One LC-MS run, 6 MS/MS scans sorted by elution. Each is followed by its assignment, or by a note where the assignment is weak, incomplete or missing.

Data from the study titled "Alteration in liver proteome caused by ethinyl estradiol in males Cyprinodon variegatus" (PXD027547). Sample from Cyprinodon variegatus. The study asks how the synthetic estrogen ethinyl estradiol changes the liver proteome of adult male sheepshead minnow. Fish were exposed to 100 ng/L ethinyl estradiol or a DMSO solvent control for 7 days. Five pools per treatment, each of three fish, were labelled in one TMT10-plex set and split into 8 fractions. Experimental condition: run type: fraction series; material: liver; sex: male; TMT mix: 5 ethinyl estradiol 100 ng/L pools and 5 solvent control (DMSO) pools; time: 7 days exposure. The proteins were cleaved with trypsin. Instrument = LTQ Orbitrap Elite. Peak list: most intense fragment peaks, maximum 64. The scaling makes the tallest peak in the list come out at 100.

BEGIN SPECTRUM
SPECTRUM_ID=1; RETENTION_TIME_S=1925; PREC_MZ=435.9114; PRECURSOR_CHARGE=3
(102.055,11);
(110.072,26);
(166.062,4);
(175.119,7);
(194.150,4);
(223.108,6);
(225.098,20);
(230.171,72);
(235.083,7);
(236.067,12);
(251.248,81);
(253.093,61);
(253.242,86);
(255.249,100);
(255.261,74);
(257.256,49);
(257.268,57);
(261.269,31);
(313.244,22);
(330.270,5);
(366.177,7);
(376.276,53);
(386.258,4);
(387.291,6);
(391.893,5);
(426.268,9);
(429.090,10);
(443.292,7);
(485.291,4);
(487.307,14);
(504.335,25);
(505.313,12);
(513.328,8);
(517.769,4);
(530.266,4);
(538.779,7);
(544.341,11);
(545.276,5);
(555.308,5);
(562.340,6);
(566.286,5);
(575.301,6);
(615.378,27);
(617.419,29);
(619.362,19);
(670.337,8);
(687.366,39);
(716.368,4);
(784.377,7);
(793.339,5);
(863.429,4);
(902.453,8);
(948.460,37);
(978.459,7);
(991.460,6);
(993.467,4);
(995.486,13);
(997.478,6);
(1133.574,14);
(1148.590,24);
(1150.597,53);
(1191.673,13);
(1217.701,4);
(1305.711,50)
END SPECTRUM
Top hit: (+229.16)-GREDGGEK(+229.16), probability 90%
Modified residues: a TMT 6/10/11-plex tag on the N-terminus and a TMT 6/10/11-plex tag on K8 | Backbone bonds with an ion: 5 of 7 | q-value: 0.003 | Organism: Cyprinodon variegatus | Measured neutral mass: 1304.712 Da | Order taken from the database: G1-R2, E3-D4
Explained peaks:
376.276,y(1)
505.313,y(2)
562.340,y(3)
619.362,y(4)
863.429,y(6)
443.292,b(2)
687.366,b(4)
487.307,y(2)-18
426.268,b(2)-17
555.308,b(3)-17
670.337,b(4)-17
784.377,b(6)-17
544.341,a(3)
1305.711,prec
102.055,immonium E
230.171,intact tag

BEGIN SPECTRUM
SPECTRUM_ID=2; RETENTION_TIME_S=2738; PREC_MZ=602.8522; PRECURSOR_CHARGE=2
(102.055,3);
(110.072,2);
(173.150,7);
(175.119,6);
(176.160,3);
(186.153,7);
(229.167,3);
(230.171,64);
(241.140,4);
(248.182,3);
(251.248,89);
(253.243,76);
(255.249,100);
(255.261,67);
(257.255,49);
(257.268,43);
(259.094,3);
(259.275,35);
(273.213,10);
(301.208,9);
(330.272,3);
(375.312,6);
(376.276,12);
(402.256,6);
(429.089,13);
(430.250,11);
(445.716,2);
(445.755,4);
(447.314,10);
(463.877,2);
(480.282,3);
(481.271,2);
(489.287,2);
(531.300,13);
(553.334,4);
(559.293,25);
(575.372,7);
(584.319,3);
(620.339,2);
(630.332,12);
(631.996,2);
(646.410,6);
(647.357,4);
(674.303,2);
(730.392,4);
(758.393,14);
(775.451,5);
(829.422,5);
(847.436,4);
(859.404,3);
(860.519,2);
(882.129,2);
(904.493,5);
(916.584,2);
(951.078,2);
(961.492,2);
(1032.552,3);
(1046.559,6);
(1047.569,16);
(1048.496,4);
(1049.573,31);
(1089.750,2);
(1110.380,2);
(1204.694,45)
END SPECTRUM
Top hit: (+229.16)-AEEAQAK(+229.16), probability 90%
Modified residues: a TMT 6/10/11-plex tag on the N-terminus and a TMT 6/10/11-plex tag on K7 | Backbone bonds with an ion: 6 of 6 | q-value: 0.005 | Organism: Cyprinodon variegatus | Measured neutral mass: 1203.690 Da | Order taken from the database: none
Explained peaks:
376.276,y(1)
447.314,y(2)
575.372,y(3)
646.410,y(4)
775.451,y(5)
904.493,y(6)
301.208,b(1)
430.250,b(2)
559.293,b(3)
630.332,b(4)
758.393,b(5)
829.422,b(6)
273.213,a(1)
402.256,a(2)
531.300,a(3)
730.392,a(5)
1204.694,prec
102.055,immonium E
230.171,intact tag

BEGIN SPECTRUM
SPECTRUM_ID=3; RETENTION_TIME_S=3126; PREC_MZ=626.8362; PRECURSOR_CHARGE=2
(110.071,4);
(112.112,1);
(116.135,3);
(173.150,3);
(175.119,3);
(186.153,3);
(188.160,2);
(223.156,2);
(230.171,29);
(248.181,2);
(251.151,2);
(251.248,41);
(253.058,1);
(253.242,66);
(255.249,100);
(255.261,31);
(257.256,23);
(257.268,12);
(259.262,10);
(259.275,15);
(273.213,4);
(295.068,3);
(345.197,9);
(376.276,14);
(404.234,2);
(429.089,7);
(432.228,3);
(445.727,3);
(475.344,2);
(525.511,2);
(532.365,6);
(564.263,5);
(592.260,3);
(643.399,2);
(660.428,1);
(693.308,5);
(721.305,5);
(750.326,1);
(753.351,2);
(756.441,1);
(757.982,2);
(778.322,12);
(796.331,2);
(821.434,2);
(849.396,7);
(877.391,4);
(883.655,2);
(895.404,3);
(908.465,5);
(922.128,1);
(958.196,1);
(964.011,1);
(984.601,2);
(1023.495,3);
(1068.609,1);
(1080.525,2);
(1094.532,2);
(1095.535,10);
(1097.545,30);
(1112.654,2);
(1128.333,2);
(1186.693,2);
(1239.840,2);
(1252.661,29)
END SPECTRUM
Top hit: (+229.16)-DSC(+57.02)EGVK(+229.16), probability 90%
Modified residues: a TMT 6/10/11-plex tag on the N-terminus, carbamidomethylation on C3 and a TMT 6/10/11-plex tag on K7 | Backbone bonds with an ion: 6 of 6 | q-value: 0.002 | Organism: Cyprinodon variegatus | Measured neutral mass: 1251.658 Da | Order taken from the database: none
Explained peaks:
376.276,y(1)
475.344,y(2)
532.365,y(3)
821.434,y(5)
908.465,y(6)
345.197,b(1)
432.228,b(2)
592.260,b(3)
721.305,b(4)
778.322,b(5)
877.391,b(6)
643.399,y(4)-18
404.234,a(2)
564.263,a(3)
693.308,a(4)
750.326,a(5)
849.396,a(6)
1252.661,prec
230.171,intact tag

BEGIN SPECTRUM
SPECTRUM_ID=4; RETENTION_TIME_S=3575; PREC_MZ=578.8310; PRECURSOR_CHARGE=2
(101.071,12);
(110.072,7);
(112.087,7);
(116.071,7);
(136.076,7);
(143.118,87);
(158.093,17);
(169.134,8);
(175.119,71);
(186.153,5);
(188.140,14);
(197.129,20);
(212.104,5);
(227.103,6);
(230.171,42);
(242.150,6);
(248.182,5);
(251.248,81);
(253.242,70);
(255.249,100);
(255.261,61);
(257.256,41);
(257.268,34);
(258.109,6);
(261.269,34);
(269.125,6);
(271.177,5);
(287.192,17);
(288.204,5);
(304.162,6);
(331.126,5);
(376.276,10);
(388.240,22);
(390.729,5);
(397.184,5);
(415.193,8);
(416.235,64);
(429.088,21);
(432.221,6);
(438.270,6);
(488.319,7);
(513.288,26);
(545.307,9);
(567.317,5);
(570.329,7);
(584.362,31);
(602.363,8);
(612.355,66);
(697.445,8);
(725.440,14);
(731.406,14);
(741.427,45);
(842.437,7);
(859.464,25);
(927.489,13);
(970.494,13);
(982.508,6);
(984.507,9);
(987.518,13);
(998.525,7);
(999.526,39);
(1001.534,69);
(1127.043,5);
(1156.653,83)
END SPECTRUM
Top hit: (+229.16)-GEPVIQER, probability 95%
Modified residues: a TMT 6/10/11-plex tag on the N-terminus | Backbone bonds with an ion: 7 of 7 | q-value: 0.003 | Organism: Cyprinodon variegatus | Measured neutral mass: 1155.647 Da | Order taken from the database: none
Explained peaks:
175.119,y(1)
304.162,y(2)
432.221,y(3)
545.307,y(4)
741.427,y(6)
287.192,b(1)
416.235,b(2)
513.288,b(3)
612.355,b(4)
725.440,b(5)
158.093,y(1)-17
415.193,y(3)-17
388.240,a(2)
584.362,a(4)
697.445,a(5)
1156.653,prec
438.270,int. PVIQ
567.317,int. PVIQE
101.071,immonium Q
112.087,immonium R-17
230.171,intact tag

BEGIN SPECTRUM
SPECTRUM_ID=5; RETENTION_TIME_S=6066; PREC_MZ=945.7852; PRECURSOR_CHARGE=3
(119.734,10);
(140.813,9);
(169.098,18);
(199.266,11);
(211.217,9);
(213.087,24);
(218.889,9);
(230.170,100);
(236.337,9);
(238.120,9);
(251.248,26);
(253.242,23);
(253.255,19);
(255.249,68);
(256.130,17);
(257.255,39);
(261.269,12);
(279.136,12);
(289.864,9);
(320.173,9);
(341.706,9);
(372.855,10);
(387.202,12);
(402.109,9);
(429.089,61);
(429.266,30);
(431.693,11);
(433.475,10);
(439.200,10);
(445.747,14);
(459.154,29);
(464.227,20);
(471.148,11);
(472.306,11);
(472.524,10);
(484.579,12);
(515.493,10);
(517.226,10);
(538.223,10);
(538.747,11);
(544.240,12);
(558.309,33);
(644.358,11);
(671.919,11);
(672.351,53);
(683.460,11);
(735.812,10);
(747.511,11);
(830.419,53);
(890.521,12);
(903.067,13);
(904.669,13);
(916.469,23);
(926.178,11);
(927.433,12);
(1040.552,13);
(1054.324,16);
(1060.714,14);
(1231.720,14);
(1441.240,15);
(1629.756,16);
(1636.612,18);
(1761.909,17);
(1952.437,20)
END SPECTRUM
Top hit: (+229.16)-GAAENTGNPASETTENK(+229.16)PDMDLD, probability 60%
Measured neutral mass: 2834.334 Da
Explained peaks:
429.266,b(3)
558.309,b(4)
672.351,b(5)
830.419,b(7)
927.433,b(8)-17
644.358,a(5)
230.170,intact tag

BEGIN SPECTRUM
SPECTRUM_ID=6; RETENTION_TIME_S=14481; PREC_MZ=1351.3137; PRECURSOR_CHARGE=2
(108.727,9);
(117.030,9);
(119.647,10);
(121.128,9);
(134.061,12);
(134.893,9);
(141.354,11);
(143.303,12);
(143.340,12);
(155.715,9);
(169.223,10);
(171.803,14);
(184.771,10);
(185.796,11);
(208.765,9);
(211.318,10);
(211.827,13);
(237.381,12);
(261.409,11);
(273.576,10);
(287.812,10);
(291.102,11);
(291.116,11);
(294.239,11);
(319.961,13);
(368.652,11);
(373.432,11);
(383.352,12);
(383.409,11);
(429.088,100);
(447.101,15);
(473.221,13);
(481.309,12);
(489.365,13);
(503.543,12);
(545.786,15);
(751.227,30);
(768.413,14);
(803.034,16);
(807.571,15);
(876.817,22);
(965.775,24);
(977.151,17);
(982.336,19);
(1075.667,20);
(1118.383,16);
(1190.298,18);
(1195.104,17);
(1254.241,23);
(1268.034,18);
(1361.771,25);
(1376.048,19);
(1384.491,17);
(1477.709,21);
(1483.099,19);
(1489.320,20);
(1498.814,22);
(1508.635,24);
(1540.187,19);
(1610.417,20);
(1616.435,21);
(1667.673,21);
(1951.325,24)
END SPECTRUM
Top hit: unknown
Measured neutral mass: 2700.613 Da